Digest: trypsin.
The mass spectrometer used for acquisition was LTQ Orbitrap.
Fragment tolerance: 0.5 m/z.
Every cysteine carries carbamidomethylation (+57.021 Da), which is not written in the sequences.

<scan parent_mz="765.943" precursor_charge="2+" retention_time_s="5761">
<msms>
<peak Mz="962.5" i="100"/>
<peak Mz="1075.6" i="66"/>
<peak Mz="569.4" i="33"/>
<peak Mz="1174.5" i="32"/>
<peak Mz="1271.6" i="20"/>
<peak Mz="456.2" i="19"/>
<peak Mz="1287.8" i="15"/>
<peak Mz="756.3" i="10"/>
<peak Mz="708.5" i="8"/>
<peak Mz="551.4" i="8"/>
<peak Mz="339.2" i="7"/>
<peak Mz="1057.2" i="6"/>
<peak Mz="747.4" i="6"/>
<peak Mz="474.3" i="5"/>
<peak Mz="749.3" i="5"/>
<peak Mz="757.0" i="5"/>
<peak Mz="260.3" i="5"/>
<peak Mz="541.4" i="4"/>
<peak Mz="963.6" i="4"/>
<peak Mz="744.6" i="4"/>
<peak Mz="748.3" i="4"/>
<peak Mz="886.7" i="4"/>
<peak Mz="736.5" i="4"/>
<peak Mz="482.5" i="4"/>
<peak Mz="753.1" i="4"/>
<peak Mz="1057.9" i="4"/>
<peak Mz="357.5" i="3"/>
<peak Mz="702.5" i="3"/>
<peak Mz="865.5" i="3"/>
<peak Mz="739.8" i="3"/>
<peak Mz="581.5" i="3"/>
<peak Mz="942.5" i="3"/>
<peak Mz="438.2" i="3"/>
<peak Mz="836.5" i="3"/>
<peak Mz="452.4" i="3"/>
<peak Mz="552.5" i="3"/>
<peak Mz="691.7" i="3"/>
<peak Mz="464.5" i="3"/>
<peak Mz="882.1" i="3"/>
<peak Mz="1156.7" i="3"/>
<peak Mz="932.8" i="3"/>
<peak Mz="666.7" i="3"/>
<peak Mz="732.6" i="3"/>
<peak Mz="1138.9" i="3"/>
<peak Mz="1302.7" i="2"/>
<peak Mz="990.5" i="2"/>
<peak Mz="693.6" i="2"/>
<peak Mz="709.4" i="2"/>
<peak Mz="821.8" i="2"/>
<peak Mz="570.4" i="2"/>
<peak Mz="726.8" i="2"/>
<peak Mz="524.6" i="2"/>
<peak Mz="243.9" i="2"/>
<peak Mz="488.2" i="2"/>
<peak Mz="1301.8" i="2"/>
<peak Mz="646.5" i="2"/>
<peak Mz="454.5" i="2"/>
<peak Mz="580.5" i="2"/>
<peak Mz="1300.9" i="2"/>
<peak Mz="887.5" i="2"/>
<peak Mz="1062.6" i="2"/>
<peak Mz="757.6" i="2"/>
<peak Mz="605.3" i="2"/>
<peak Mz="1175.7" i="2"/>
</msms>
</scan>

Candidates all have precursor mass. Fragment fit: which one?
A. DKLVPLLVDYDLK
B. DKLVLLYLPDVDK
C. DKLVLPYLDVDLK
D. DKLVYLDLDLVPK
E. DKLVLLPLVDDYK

The answer is C.

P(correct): 99%
Explained peaks:
260.3 → y2
474.3 → y4
702.5 → y6
865.5 → y7
962.5 → y8
1075.6 → y9
1174.5 → y10
1287.8 → y11
708.5 → y12^2
456.2 → b4
569.4 → b5
942.5 → b8
1271.6 → b11
339.2 → b3-H2O
438.2 → b4-H2O
551.4 → b5-H2O
541.4 → a5
570.4 → b5 13C
963.6 → y8 13C
1175.7 → y10 13C